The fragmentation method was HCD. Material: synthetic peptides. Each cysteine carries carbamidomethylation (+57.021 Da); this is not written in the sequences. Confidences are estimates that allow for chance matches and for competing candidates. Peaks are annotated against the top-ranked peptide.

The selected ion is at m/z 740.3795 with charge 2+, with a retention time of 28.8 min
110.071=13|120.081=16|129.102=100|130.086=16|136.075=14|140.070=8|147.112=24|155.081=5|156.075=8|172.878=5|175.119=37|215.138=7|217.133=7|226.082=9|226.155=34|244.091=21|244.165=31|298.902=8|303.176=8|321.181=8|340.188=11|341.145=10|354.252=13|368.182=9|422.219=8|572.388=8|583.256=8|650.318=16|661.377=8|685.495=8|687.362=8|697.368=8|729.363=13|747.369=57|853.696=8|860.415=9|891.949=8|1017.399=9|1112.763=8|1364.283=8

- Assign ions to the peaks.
  147.112 = y1, 321.181 = y3, 422.219 = y4, 650.318 = y6, 747.369 = y7, 244.091 = b2, 129.102 = y1-H2O, 130.086 = y1-NH3, 729.363 = y7-H2O, 226.082 = b2-H2O, 120.081 = immonium F

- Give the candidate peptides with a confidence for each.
  ENLKTFPPMTSSK (high)

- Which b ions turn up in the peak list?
  b2.